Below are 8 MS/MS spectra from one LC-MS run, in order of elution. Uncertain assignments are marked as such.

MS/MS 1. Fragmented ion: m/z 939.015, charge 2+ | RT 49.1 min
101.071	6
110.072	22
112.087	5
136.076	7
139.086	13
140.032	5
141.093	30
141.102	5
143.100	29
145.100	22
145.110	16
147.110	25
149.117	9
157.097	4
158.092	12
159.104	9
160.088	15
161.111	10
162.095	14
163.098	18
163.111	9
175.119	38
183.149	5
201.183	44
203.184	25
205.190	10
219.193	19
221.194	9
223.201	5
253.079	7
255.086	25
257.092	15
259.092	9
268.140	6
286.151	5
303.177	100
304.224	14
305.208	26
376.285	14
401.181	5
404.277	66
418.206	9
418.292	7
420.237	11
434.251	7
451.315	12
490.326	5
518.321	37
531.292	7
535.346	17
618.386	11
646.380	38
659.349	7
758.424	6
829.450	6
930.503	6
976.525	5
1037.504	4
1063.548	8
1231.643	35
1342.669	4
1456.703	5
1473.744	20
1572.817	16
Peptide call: (itraq8)-VNQPASFAVQLN(deam)GAR - almost certain, 99%
Modifications: an iTRAQ 8-plex tag on the N-terminus and deamidation on N12
Monoisotopic mass: 1876.0110 Da
Order taken from the database: P4-A5, G13-A14
Ions assigned:
101.071,immonium Q
112.087,immonium R-NH3
158.092,y(1)-NH3
175.119,y(1)
286.151,y(3)-NH3
303.177,y(3)
376.285,a(1)
401.181,y(4)-NH3
404.277,b(1)
418.206,y(4)
490.326,a(2)
518.321,b(2)
531.292,y(5)
618.386,a(3)
646.380,b(3)
659.349,y(6)
758.424,y(7)
829.450,y(8)
930.503,prec-NH3++
976.525,y(9)
1063.548,y(10)
1231.643,y(12)
1342.669,y(13)-NH3
1456.703,y(14)-NH3
1473.744,y(14)

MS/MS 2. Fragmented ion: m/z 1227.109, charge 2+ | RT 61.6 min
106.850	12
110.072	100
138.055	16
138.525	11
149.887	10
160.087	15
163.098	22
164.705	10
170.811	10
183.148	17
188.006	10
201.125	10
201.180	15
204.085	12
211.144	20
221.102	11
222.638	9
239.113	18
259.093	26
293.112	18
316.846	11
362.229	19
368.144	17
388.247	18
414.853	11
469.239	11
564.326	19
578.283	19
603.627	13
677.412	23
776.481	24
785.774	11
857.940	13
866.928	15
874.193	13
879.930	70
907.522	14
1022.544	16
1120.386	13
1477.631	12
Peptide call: (itraq8)-TTGIVMDSGDGVTHTVPIYEG - highly likely, 90%
Modifications: an iTRAQ 8-plex tag on the N-terminus
Monoisotopic mass: 2452.2099 Da
Peptide ends: one end was not made by the enzyme
Order taken from the database: T1-G3, S8-V16, P17-I18, Y19-G21
Ions assigned:
110.072,immonium H
183.148,internal PI-CO
201.125,internal VT
211.144,internal PI
221.102,internal TH-H2O
239.113,internal TH
293.112,internal YE
368.144,y(3)
564.326,b(3)
578.283,y(5)
677.412,b(4)
776.481,b(5)
879.930,b(15)-H2O++
907.522,b(6)
1022.544,b(7)

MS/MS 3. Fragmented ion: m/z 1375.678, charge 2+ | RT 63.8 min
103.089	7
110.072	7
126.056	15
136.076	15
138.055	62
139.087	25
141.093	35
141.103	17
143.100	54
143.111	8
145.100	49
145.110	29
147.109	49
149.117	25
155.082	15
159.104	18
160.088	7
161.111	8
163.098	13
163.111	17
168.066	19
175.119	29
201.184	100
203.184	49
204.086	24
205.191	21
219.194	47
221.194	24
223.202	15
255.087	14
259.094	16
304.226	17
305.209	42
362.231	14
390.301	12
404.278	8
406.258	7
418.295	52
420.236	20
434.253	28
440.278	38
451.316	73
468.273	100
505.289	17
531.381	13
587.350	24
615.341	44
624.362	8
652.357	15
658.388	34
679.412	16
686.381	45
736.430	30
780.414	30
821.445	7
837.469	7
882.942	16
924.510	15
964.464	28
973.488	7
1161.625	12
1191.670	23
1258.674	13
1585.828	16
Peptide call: (itraq8)-YFAYDC(cam)EASFPGISTGPMK(itraq8) isolated at M+1 - almost certain, 99%
Modifications: an iTRAQ 8-plex tag on the N-terminus, carbamidomethylation on C6 and an iTRAQ 8-plex tag on K19
Monoisotopic mass: 2748.3389 Da
Order taken from the database: Y4-D5, C6-F10, P11-I13, P17-M18
Ions assigned:
136.076,immonium Y
305.209,tag ion
440.278,a(1)
451.316,y(1)
468.273,b(1)
587.350,a(2)
615.341,b(2)
658.388,a(3)
679.412,y(3)
686.381,b(3)
736.430,y(4)
837.469,y(5)
924.510,y(6)
964.464,b(5)
1191.670,y(9)

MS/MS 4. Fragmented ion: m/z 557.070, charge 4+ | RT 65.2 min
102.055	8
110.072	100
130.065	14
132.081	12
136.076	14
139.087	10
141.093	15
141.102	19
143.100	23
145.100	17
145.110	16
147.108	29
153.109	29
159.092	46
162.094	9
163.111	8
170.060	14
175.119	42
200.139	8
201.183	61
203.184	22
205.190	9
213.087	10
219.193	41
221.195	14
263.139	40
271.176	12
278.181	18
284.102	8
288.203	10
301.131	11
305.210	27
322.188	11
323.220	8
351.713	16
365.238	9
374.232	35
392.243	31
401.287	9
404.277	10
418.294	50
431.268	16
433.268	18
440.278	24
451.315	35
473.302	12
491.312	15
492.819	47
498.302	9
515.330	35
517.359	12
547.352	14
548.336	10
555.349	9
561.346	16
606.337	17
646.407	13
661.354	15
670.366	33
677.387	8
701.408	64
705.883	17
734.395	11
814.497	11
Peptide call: (itraq8)-SVN(deam)GK(itraq8)EDAIWNLLR isolated at M+1 - highly likely, 90%
Modifications: an iTRAQ 8-plex tag on the N-terminus, deamidation on N3 and an iTRAQ 8-plex tag on K5
Monoisotopic mass: 2223.2473 Da
Order taken from the database: G4-K5, E6-D7
Ions assigned:
102.055,immonium E
159.092,immonium W
175.119,y(1)
271.176,y(2)-NH3
288.203,y(2)
305.210,tag ion
392.243,b(1)
401.287,y(3)
473.302,b(2)-H2O
491.312,b(2)
498.302,y(4)-NH3
515.330,y(4)
548.336,b(5)++
606.337,b(3)
661.354,b(7)-H2O++
670.366,b(7)++
701.408,y(5)
705.883,b(8)++
734.395,internal N(deam)GK(itraq8)E
814.497,y(6)

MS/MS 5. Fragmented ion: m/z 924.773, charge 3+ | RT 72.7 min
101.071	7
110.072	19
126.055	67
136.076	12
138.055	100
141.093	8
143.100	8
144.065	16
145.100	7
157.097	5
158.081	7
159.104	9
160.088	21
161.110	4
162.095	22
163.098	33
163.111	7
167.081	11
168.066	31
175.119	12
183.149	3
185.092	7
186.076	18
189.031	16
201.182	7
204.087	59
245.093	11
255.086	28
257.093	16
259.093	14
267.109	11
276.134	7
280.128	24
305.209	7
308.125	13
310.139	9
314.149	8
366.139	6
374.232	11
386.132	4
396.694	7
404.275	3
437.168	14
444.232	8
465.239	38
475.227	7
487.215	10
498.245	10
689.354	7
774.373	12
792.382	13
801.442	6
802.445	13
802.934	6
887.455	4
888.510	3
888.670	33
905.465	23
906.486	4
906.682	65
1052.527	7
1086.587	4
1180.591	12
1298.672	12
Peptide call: (itraq8)-C(cam)PETLFQPSFIGM(ox)ESAGIHETT - more likely than not, 80% / (itraq8)-C(cam)PETLFQP(ox)SFIGMESAGIHETT - less likely, 5%
Ions assigned (top candidate):
101.071,immonium Q
110.072,immonium H
305.209,tag ion
465.239,b(1)
487.215,y(4)
774.373,b(4)-H2O
792.382,b(4)
887.455,b(5)-H2O
905.465,b(5)
1052.527,b(6)
1180.591,b(7)

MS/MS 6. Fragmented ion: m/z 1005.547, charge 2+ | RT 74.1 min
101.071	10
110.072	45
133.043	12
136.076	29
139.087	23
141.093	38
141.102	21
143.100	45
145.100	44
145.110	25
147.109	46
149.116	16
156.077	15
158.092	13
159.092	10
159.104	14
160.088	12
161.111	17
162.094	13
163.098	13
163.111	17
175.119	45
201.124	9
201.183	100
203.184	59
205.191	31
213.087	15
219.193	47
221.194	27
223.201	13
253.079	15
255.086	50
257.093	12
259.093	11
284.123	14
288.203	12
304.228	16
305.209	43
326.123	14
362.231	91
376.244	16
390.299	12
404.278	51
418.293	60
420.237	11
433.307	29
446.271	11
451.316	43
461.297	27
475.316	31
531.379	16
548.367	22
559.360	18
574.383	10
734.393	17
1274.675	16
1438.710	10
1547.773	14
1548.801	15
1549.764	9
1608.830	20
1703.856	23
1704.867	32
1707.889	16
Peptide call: (itraq8)-GVGTDEAC(cam)LIEILASR isolated at M+2 - more likely than not, 70%
Ions assigned:
133.043,immonium C(cam)
158.092,y(1)-NH3
175.119,y(1)
362.231,b(1)
433.307,a(2)
446.271,y(4)
461.297,b(2)
559.360,y(5)
734.393,b(5)
1274.675,y(11)
1547.773,y(14)

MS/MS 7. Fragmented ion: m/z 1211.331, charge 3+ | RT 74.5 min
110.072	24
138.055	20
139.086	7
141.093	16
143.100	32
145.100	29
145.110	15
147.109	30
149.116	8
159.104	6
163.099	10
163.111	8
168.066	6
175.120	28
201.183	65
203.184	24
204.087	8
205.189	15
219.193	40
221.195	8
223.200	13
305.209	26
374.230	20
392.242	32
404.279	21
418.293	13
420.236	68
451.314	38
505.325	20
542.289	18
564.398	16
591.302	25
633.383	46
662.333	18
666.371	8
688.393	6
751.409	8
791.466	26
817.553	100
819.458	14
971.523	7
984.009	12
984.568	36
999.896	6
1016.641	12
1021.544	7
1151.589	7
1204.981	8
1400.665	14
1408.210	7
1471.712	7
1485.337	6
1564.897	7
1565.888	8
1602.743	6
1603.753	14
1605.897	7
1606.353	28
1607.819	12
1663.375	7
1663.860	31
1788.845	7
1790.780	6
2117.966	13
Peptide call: (itraq8)-DGNASGTTLLEALDC(cam)ILPPTRPTDK(itraq8)PLR isolated at M+2 - highly likely, 90%
Modifications: an iTRAQ 8-plex tag on the N-terminus, carbamidomethylation on C15 and an iTRAQ 8-plex tag on K25
Monoisotopic mass: 3628.9708 Da
Order taken from the database: G2-N3, S5-D14, C15-L17, P18-D24, K25-L27
Ions assigned:
175.120,y(1)
392.242,a(1)
420.236,b(1)
591.302,b(3)
662.333,b(4)
791.466,y(11)++
817.553,y(4)
984.568,y(14)++
1204.981,prec-NH3+++
1564.897,y(11)-NH3
1565.888,y(11)-NH3 isotope
1605.897,y(27)++
1663.375,b(26)-NH3++

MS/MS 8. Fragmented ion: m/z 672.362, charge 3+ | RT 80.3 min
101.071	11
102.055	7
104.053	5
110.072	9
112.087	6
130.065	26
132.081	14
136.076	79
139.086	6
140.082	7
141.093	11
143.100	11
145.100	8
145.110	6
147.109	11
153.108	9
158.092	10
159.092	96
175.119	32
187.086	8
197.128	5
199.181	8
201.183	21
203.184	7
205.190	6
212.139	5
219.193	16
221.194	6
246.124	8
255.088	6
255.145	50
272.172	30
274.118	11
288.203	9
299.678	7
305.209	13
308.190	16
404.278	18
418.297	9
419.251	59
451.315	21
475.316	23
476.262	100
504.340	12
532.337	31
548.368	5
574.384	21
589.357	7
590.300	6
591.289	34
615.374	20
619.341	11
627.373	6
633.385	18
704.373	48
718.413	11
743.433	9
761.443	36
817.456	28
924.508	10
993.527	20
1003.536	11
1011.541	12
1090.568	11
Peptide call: (itraq8)-NLTQYSWLLDGFPR isolated at M+1 - almost certain, 99%
Modifications: an iTRAQ 8-plex tag on the N-terminus
Monoisotopic mass: 2013.0627 Da
Order taken from the database: G11-F12
Ions assigned:
101.071,immonium Q
112.087,immonium R-NH3
136.076,immonium Y
158.092,y(1)-NH3
159.092,immonium W
175.119,y(1)
246.124,internal SW-CO
255.145,y(2)-NH3
272.172,y(2)
274.118,internal SW
419.251,b(1)
476.262,y(4)
504.340,a(2)
532.337,b(2)
591.289,y(5)
615.374,b(3)-H2O
633.385,b(3)
704.373,y(6)
743.433,b(4)-H2O
761.443,b(4)
817.456,y(7)
924.508,b(5)
993.527,b(6)-H2O
1003.536,y(8)
1011.541,b(6)
1090.568,y(9)

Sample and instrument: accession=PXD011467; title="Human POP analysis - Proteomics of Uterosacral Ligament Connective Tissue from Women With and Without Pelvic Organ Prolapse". The biological material was derived from Homo sapiens. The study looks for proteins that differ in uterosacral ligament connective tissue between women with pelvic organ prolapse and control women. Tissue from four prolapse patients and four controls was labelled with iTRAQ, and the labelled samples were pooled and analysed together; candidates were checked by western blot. Recorded for this sample: material: uterosacral ligament connective tissue. For digestion, trypsin was used. The experiment used Q Exactive as its mass spectrometer.